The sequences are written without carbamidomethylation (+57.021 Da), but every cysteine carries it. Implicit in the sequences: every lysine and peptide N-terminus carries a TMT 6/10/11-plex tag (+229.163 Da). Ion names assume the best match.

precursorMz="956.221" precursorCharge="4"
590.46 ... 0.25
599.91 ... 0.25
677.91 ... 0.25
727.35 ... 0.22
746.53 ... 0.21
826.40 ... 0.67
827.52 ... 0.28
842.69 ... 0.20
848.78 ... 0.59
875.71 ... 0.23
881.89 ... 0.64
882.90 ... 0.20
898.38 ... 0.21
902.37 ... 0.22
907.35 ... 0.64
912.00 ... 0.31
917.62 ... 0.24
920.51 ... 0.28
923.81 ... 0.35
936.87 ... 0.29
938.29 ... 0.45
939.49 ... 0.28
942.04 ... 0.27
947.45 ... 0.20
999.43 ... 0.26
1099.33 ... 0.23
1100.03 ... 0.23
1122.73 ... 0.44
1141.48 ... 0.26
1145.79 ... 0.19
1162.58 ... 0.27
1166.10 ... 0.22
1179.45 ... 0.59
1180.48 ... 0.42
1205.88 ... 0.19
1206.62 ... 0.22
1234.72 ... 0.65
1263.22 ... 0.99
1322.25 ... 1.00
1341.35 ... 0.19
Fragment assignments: no ion series assigned
Suggested sequence: no reliable match

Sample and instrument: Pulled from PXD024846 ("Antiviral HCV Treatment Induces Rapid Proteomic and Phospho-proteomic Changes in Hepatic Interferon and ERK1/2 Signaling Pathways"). Organism: Homo sapiens. The study asks how the liver proteome and phosphoproteome change when chronic hepatitis C is treated with direct-acting antivirals. Paired liver biopsies from 8 patients, taken before and immediately after treatment, were TMT-labelled and analysed for global proteins and phosphopeptides. Sample details: material: liver biopsy; clinical group: chronic hepatitis C virus infection; treatment: before and after direct-acting antiviral therapy mixed in TMT plex. Measured on Orbitrap Fusion. MS2 resolution: low (0.5 m/z tolerance).